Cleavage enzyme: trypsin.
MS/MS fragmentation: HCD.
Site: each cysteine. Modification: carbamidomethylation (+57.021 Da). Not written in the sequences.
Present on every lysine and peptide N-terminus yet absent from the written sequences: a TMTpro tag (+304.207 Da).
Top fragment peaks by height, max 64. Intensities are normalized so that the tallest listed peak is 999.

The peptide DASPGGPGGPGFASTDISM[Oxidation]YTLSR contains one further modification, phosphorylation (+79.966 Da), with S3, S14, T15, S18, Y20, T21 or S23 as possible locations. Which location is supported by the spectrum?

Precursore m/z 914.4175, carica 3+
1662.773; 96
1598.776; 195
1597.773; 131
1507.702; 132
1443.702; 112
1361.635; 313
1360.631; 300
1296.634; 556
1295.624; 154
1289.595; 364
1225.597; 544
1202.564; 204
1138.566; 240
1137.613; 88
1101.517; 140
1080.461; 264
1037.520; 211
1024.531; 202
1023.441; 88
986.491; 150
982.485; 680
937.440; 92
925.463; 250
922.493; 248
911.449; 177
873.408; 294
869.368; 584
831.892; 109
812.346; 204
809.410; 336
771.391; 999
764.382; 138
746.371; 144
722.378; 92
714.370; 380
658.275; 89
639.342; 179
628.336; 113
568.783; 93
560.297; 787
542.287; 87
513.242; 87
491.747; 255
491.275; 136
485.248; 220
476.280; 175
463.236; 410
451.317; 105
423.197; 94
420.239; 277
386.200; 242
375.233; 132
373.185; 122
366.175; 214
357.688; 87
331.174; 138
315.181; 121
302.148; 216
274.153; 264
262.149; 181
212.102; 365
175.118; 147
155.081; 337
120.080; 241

Ion evidence (b6 at 869.368, y11 at 1289.595 and y12 at 1360.631) fits S3, not S14. What is seen for b6 at 869.368, y11 at 1289.595 and y12 at 1360.631 fits S3 and does not fit T15. Fits S3, not S18: b6 at 869.368, y11 at 1289.595 and y12 at 1360.631. The modification is placed on S3, which gives DAS[Phospho]PGGPGGPGFASTDISM[Oxidation]YTLSR.

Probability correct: 99%
Fragment assignments: imm. F 120.080 | internal-PG 155.081 | y1 175.118 | internal-PGG 212.102 | y2 262.149 | internal-PGF 302.148 | internal-PGGPG 366.175 | internal-PGFA 373.185 | y3 375.233 | b1 420.239 | internal-PGGPGG 423.197 | y4 476.280 | b2 491.275 | internal-PGGPGF 513.242 | b3-98 560.297 | y5 639.342 | b3 658.275 | b5-98 714.370 | y6-64 722.378 | b6-98 771.391 | y7-64 809.410 | b5 812.346 | b6 869.368 | y7 873.408 | y8-64 922.493 | b8-98 925.463 | b9-98 982.485 | y8 986.491 | b8 1023.441 | y9-64 1037.520 | b9 1080.461 | y9 1101.517 | y10-64 1138.566 | y10 1202.564 | y11-64 1225.597 | y11 1289.595 | y12-64 1296.634 | y12 1360.631 | y12 13C 1361.635 | y13-64 1443.702 | y13 1507.702 | y15-64 1597.773 | y15-64 13C 1598.776